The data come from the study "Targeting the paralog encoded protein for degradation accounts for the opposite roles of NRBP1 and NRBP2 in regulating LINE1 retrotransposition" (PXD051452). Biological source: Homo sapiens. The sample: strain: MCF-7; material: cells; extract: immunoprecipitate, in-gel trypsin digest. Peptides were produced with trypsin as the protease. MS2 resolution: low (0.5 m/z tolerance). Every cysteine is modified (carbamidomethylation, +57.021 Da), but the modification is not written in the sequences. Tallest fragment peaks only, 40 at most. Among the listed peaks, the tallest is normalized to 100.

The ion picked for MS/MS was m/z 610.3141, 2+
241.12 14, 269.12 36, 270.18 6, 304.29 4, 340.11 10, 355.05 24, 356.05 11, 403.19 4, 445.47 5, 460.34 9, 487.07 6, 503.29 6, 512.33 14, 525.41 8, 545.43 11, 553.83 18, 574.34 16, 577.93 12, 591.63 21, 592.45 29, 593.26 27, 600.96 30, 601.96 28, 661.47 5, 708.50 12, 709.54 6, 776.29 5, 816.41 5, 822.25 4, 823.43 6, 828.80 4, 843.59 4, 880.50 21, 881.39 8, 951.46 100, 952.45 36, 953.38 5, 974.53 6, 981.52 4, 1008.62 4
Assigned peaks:
  241.12 a2
  269.12 b2
  340.11 b3
  355.05 y6^2
  512.33 b5
  545.43 y5
  708.50 y6
  709.54 y6 M+1
  823.43 y7
  880.50 y8
  881.39 y8 M+1
  951.46 y9
  952.45 y9 M+1
  974.53 b9
First choice: [Delta:H(2)C(2)]-LEAGDYADLVK, probability 0.60; other, probability 0.40
Precursor neutral mass: 1218.614 Da